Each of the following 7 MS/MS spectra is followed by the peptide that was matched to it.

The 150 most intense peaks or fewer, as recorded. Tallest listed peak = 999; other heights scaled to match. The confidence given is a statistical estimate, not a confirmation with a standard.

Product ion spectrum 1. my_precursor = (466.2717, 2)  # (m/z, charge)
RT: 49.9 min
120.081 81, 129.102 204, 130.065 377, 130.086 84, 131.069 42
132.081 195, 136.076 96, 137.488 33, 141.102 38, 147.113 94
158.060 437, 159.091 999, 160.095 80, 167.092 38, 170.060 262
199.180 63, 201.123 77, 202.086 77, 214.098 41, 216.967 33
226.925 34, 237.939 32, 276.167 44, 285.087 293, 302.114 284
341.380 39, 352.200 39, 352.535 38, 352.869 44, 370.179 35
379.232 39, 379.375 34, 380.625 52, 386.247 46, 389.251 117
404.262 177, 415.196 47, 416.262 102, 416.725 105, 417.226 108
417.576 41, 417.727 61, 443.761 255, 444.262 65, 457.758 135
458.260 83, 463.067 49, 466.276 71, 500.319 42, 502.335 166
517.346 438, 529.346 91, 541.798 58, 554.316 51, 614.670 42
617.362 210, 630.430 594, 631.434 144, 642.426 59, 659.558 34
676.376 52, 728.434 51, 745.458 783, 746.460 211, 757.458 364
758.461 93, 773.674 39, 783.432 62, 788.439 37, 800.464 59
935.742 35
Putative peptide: WDIITRK
Chance of being right: 0.98
PTMs: none; Precursor mass error: +0.2 ppm; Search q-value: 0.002; Protein: U5 small nuclear ribonucleoprotein 200 kDa helicase (LOC113505650, A0A7E5WTU0); Order not shown by the fragments: T5-R6
Labelled peaks: y1 = 147.11; y3 = 404.26; y4 = 517.35; y5 = 630.43; y6 = 745.46; b2 = 302.11; b3 = 415.20; y1-H2O = 129.10; y1-NH3 = 130.09; y3-H2O = 386.25; y4-NH3 = 500.32; y6-NH3 = 728.43; prec-NH3++ = 457.76; imm W = 159.09; imm W M+1 = 160.10; prec-NH3++ M+1 = 458.26; y5 M+1 = 631.43; y6 M+1 = 746.46

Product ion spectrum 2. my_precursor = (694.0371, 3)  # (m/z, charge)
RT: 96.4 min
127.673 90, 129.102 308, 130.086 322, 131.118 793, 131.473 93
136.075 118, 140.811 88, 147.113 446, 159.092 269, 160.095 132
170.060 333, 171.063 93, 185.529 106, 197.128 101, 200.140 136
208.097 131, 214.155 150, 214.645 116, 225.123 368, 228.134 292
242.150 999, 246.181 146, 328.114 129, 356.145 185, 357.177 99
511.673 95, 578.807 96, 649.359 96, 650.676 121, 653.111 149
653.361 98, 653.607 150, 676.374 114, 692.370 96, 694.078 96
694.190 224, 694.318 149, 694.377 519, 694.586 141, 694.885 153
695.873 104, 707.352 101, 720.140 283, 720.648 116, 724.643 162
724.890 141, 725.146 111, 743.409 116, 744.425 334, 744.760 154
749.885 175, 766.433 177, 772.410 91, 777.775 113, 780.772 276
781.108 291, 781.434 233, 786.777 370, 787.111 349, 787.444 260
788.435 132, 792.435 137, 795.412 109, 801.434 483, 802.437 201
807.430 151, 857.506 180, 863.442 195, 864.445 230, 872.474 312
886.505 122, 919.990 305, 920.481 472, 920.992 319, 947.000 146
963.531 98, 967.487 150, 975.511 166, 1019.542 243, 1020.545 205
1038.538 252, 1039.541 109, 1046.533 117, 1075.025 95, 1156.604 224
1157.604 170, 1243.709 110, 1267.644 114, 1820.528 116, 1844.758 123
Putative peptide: LQINLDVQHFAPEEISVK
Chance of being right: 0.99
PTMs: none; Precursor mass error: -5.1 ppm; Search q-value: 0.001; Protein: Protein lethal(2)essential for life-like (LOC113498138, A0A7E5VZU2); Order not shown by the fragments: L1-Q2, N4-L5, V7-Q8, P12-S16
Labelled peaks: y1 = 147.11; y2 = 246.18; y7 = 801.43; y8 = 872.47; y9 = 1019.54; y10 = 1156.60; y10++ = 578.81; y12++ = 692.37; y13++ = 749.89; y15++ = 863.44; y16++ = 919.99; b2 = 242.15; y1-H2O = 129.10; y1-NH3 = 130.09; y4-H2O++ = 214.65; y11-NH3 = 1267.64; y17-NH3++ = 975.51; b2-NH3 = 225.12; a2 = 214.16; int PEE = 356.15; y7 M+1 = 802.44; y9 M+1 = 1020.55; y10 M+1 = 1157.60

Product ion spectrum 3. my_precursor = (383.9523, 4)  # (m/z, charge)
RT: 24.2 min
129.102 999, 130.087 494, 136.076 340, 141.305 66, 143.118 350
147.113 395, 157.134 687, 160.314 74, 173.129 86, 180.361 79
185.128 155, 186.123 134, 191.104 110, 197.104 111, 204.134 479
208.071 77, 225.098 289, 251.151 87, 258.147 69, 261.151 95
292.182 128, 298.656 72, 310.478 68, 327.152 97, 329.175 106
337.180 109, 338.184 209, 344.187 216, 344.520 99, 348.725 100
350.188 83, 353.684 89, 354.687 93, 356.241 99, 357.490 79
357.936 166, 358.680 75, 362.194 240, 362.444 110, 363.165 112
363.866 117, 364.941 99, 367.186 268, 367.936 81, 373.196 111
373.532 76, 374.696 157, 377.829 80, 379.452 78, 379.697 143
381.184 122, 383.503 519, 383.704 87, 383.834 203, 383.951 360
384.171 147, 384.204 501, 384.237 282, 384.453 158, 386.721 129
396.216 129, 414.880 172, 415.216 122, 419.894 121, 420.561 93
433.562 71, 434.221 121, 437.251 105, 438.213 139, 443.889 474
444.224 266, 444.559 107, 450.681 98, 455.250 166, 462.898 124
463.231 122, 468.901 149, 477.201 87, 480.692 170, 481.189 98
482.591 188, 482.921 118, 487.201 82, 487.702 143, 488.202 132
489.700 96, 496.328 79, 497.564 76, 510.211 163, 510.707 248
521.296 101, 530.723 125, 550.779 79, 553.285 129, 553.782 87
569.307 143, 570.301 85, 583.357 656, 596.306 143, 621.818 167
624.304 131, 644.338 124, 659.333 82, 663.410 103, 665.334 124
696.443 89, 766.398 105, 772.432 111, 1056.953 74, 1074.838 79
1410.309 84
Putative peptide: SHRGWHLRSPDGK
Chance of being right: 0.99
PTMs: none; Precursor mass error: +2.9 ppm; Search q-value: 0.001; Protein: Zinc finger protein Xfin-like (LOC113504581, A0A7E5WRG6); Order not shown by the fragments: G4-W5, L7-R8, P10-D11
Labelled peaks: y1 = 147.11; y2 = 204.13; y7 = 772.43; y7++ = 386.72; y7+++ = 258.15; y8++ = 455.25; y12+++ = 482.59; y12++++ = 362.19; b2 = 225.10; b3++ = 191.10; b5 = 624.30; b6++ = 381.18; b8+++ = 344.19; b9+++ = 373.20; b11++ = 665.33; b11+++ = 443.89; b12+++ = 462.90; y1-H2O = 129.10; y1-NH3 = 130.09; y2-H2O = 186.12; b9-NH3++ = 550.78; a2 = 197.10; a5 = 596.31; prec-H2O++++ = 379.45; prec-NH3++++ = 379.70; prec++++ = 383.95; b8+++ M+1 = 344.52; y12++++ M+1 = 362.44; b9+++ M+1 = 373.53; prec++++ M+1 = 384.20; prec++++ M+2 = 384.45; b11+++ M+1 = 444.22; b11+++ M+2 = 444.56; b12+++ M+1 = 463.23; y12+++ M+1 = 482.92

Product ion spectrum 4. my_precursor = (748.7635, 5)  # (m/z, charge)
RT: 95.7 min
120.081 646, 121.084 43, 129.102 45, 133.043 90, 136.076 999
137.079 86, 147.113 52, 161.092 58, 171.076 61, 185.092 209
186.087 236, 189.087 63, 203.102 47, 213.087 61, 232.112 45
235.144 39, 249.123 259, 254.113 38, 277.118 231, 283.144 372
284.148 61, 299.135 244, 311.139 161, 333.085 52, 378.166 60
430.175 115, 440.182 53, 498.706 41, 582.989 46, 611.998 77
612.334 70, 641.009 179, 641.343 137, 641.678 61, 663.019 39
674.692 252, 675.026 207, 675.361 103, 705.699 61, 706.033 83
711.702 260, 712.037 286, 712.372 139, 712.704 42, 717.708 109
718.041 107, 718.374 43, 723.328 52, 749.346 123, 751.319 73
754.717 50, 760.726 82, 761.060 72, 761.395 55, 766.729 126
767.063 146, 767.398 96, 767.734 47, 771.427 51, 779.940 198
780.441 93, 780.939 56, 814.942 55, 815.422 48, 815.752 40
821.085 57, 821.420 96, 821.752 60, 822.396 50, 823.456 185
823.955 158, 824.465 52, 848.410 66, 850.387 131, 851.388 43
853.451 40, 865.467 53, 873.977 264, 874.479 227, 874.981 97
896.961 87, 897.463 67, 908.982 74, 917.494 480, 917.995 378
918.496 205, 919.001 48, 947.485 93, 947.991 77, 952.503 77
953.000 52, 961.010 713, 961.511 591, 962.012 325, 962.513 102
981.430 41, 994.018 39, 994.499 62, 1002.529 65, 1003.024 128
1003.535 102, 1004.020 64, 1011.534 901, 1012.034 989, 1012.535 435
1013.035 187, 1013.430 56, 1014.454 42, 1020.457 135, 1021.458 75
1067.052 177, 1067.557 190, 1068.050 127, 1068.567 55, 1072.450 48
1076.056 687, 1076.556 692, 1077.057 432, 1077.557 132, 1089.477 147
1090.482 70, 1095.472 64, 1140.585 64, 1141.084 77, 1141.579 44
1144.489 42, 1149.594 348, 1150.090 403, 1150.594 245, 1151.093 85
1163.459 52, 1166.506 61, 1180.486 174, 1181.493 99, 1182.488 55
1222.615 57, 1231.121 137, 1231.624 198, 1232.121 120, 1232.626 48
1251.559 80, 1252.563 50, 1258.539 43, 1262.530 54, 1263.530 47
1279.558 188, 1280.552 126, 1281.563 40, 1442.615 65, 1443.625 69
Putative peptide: [Acetyl]-AANMYRVGDC[Carbamidomethyl]VYFETSSTSPYQIRRIEELNK
Chance of being right: 0.99
PTMs: acetylation on the N-terminus and carbamidomethylation on C10; Precursor mass error: +1.1 ppm; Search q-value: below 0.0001; Protein: Metastasis-associated protein MTA3 (LOC113504993, A0A7E5WRR6); Order not shown by the fragments: A1-A2, Y5-V7, G8-D9, P20-N30
Labelled peaks: y1 = 147.11; y12++ = 779.94; y13++ = 823.46; y14++ = 873.98; y14+++ = 582.99; y15++ = 917.49; y15+++ = 612.00; y16++ = 961.01; y16+++ = 641.01; y17++ = 1011.53; y17+++ = 674.69; y18++ = 1076.06; y18+++ = 717.71; y19++ = 1149.59; y19+++ = 766.73; y20++ = 1231.12; y20+++ = 821.09; b2 = 185.09; b3 = 299.14; b4 = 430.18; b7 = 848.41; b9 = 1020.46; b10 = 1180.49; b11 = 1279.56; b12 = 1442.62; y1-H2O = 129.10; y12-NH3++ = 771.43; y13-NH3++ = 814.94; y14-NH3++ = 865.47; y15-NH3++ = 908.98; y16-NH3++ = 952.50; y17-H2O++ = 1002.53; y17-NH3++ = 1003.02; y18-H2O++ = 1067.05; y19-H2O++ = 1140.59; y20-NH3++ = 1222.62; b10-NH3 = 1163.46; b11-NH3 = 1262.53; a11 = 1251.56; int TS-CO = 161.09; int TS-H2O = 171.08; int AN = 186.09; int TS = 189.09; int FE-CO = 249.12; int FE = 277.12; int YF-CO = 283.14; int YF = 311.14; int GDC[Carbamidomethyl] = 333.09; int FET = 378.17; int YFE = 440.18; imm F = 120.08; imm C(cam) = 133.04; imm Y = 136.08; imm F M+1 = 121.08; imm Y M+1 = 137.08; int YF-CO M+1 = 284.15; y15+++ M+1 = 612.33; y16+++ M+1 = 641.34; y16+++ M+2 = 641.68; y17+++ M+1 = 675.03; y17+++ M+2 = 675.36; y18+++ M+1 = 718.04; y18+++ M+2 = 718.37; y19+++ M+1 = 767.06; y19+++ M+2 = 767.40; y19+++ M+3 = 767.73; y12++ M+1 = 780.44; y12++ M+2 = 780.94; y20+++ M+1 = 821.42; y20+++ M+2 = 821.75; y13++ M+1 = 823.96; y14++ M+1 = 874.48; y14++ M+2 = 874.98; y15++ M+1 = 918.00; y15++ M+2 = 918.50; y15++ M+3 = 919.00; y16-NH3++ M+1 = 953.00; y16++ M+1 = 961.51; y16++ M+2 = 962.01; y16++ M+3 = 962.51; y17++ M+1 = 1012.03; y17++ M+2 = 1012.54; y17++ M+3 = 1013.04; b9 M+1 = 1021.46; y18-H2O++ M+1 = 1067.56; y18-H2O++ M+2 = 1068.05; y18++ M+1 = 1076.56; y18++ M+2 = 1077.06; y18++ M+3 = 1077.56; y19-H2O++ M+1 = 1141.08; y19-H2O++ M+2 = 1141.58; y19++ M+1 = 1150.09; y19++ M+2 = 1150.59; y19++ M+3 = 1151.09; b10 M+1 = 1181.49; b10 M+2 = 1182.49; y20++ M+1 = 1231.62; y20++ M+2 = 1232.12; y20++ M+3 = 1232.63; a11 M+1 = 1252.56; b11-NH3 M+1 = 1263.53; b11 M+1 = 1280.55; b11 M+2 = 1281.56; b12 M+1 = 1443.63

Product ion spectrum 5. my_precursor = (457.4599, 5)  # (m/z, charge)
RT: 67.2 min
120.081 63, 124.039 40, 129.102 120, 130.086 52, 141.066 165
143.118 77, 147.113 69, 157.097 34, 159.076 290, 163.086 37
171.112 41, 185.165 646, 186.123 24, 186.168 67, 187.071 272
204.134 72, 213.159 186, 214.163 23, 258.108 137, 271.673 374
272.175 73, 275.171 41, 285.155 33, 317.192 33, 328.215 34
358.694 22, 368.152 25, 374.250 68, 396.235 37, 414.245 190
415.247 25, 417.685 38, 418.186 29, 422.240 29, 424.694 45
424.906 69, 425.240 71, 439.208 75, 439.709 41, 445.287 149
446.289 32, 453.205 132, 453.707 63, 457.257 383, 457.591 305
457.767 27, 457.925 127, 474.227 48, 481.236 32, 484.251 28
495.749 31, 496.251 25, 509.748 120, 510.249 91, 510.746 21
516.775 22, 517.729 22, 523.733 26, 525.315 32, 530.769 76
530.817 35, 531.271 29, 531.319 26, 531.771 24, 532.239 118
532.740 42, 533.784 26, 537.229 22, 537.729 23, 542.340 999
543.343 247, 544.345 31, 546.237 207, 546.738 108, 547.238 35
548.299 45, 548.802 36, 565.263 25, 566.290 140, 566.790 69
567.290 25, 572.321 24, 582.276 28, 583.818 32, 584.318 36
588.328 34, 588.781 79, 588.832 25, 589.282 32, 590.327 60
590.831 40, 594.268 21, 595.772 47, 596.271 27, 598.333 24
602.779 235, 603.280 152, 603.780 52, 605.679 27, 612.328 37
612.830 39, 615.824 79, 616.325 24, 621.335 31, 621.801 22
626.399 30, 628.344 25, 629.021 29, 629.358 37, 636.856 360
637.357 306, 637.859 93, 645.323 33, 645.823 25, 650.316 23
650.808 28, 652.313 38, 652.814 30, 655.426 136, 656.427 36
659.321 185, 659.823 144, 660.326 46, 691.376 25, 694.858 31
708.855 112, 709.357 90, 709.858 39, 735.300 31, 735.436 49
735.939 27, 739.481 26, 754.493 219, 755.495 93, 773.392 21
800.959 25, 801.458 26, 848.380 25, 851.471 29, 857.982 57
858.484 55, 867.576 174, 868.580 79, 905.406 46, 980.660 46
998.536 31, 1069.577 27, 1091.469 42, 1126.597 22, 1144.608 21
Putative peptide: LVGEAVNMHNTHIIVIPAARK
Chance of being right: 0.99
PTMs: none; Precursor mass error: -2.2 ppm; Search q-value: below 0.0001; Protein: Xaa-Pro aminopeptidase 3 (LOC113494580, A0A7E5VKQ5); Order not shown by the fragments: L1-V2, G3-E4, A5-V6, H9-H12, A19-R20
Labelled peaks: y1 = 147.11; y3 = 374.25; y4 = 445.29; y5 = 542.34; y5++ = 271.67; y6 = 655.43; y6++ = 328.22; y7 = 754.49; y8 = 867.58; y9 = 980.66; y13++ = 735.44; y14++ = 800.96; y15++ = 857.98; y15+++ = 572.32; y17+++ = 629.02; b2 = 213.16; b12++ = 652.31; b13++ = 708.86; y1-H2O = 129.10; y1-NH3 = 130.09; y5-NH3 = 525.32; a2 = 185.17; int AV-CO = 143.12; int VG = 157.10; int GE-CO = 159.08; int AV = 171.11; int GE = 187.07; int GEA = 258.11; int AVN = 285.16; int PAAR = 396.24; a2 M+1 = 186.17; b2 M+1 = 214.16; y5++ M+1 = 272.18; y4 M+1 = 446.29; y5 M+1 = 543.34; y5 M+2 = 544.35; y17+++ M+1 = 629.36; b12++ M+1 = 652.81; y6 M+1 = 656.43; b13++ M+1 = 709.36; b13++ M+2 = 709.86; y13++ M+1 = 735.94; y7 M+1 = 755.50; y14++ M+1 = 801.46; y15++ M+1 = 858.48; y8 M+1 = 868.58

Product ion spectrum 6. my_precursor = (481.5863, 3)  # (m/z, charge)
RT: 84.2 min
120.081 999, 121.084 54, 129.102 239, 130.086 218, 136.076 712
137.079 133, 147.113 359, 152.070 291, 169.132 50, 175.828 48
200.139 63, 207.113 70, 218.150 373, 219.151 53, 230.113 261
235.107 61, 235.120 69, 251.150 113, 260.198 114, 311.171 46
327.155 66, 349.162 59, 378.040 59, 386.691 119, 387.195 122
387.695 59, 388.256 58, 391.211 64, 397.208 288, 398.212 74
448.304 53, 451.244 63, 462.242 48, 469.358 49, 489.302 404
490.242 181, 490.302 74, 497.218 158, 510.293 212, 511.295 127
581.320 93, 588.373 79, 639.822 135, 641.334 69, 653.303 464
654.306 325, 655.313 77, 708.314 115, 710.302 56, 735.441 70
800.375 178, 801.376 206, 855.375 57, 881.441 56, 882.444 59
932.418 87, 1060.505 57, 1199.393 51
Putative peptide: NPHLMDFVTQIK
Chance of being right: 0.99
PTMs: none; Precursor mass error: -1.2 ppm; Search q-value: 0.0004; Protein: Cullin-associated NEDD8-dissociated protein 1 (LOC113496611, A0A7E5VTL8); Order not shown by the fragments: N1-H3, M5-D6
Labelled peaks: y1 = 147.11; y2 = 260.20; y3 = 388.26; y4 = 489.30; y5 = 588.37; y6 = 735.44; b3 = 349.16; b4 = 462.24; b6 = 708.31; b7 = 855.38; y1-H2O = 129.10; y1-NH3 = 130.09; b11-H2O++ = 639.82; int HLMD = 497.22; imm F = 120.08; imm F M+1 = 121.08; y4 M+1 = 490.30

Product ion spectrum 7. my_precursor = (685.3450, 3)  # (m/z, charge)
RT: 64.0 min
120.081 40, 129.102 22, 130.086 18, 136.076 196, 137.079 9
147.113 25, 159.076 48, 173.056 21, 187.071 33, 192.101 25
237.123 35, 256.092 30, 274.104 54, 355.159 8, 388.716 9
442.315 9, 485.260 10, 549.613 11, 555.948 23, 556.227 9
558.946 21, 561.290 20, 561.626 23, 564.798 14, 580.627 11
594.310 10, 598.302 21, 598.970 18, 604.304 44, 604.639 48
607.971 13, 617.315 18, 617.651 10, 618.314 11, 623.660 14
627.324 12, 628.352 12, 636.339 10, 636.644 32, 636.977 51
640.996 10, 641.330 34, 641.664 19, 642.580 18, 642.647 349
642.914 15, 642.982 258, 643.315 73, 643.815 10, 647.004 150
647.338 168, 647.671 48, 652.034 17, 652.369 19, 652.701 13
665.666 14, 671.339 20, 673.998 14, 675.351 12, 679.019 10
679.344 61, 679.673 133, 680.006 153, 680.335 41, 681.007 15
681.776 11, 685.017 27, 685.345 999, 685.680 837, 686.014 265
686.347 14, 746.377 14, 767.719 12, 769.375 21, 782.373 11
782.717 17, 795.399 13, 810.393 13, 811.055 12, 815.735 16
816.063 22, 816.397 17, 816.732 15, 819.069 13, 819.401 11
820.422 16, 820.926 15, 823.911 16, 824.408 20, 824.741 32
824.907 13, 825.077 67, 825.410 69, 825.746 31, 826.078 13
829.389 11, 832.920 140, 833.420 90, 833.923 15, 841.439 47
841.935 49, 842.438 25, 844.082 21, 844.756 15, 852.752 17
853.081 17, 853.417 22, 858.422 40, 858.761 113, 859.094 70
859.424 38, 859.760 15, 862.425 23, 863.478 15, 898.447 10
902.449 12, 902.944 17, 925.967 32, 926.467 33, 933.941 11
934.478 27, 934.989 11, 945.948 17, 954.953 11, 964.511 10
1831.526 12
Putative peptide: DASVPARFQRMREEFSK
Chance of being right: 0.90
PTMs: none; Precursor mass error: -1.5 ppm; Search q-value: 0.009; Protein: Cleavage and polyadenylation specificity factor subunit 5 (LOC113508922, A0A7E5X3X5); Order not shown by the fragments: P5-R7, F8-R10, R12-S16
Labelled peaks: y1 = 147.11; y6 = 795.40; y10++ = 679.34; y13++ = 841.44; y14+++ = 594.31; y15++ = 934.48; y16+++ = 647.00; b2 = 187.07; b3 = 274.10; b10++ = 564.80; y1-H2O = 129.10; y1-NH3 = 130.09; y13-NH3++ = 832.92; y15-NH3++ = 925.97; b3-H2O = 256.09; b4-H2O = 355.16; b16-NH3++ = 945.95; a2 = 159.08; prec-NH3+++ = 679.67; prec+++ = 685.35; imm F = 120.08; y16+++ M+1 = 647.34; y16+++ M+2 = 647.67; prec-NH3+++ M+1 = 680.01; prec-NH3+++ M+2 = 680.34; prec+++ M+1 = 685.68; prec+++ M+2 = 686.01; prec+++ M+3 = 686.35; y13-NH3++ M+1 = 833.42; y13-NH3++ M+2 = 833.92; y13++ M+1 = 841.94; y13++ M+2 = 842.44; y15-NH3++ M+1 = 926.47

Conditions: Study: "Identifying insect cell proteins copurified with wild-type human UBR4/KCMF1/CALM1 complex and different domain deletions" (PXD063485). The biological source of the sample is Trichoplusia ni. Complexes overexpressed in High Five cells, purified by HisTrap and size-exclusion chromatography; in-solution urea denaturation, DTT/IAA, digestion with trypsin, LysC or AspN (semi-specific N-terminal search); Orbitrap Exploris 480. Experimental condition: strain: High Five cells; material: purified recombinant human UBR4/KCMF1/CALM1 complex with copurified insect proteins; extract: HisTrap affinity and size-exclusion purification. The peptides result from digestion with trypsin. MS2 spectra: HCD, acquired on Orbitrap Exploris 480.